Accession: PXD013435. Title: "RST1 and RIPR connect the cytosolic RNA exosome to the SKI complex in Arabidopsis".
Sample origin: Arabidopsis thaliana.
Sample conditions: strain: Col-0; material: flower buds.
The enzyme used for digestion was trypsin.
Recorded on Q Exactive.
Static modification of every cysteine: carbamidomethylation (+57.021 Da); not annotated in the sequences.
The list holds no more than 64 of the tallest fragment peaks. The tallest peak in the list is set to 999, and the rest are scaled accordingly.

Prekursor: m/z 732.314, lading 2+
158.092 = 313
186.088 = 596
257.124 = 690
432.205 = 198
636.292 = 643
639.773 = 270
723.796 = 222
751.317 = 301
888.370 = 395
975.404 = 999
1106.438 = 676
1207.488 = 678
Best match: NAATMSHDASESSR, 0.99
Monoisotopic mass: 1462.6107 Da
Explained intensity: 97%
Bonds covered: 7 of 13
Observed mass: 1462.613 Da
Stretches of unproven order: N1-A2, A9-R14
Fragment ions:
- y6+, 636.292
- y7+ +D, 751.317
- y8+ +H, 888.370
- y9+ +S, 975.404
- y10+ +M, 1106.438
- y11+ +T, 1207.488
- y12++ +A, 639.773
- b2+ +NA, 186.088
- b3+ +A, 257.124
- a2+, 158.092
- precursor-NH3++, 723.796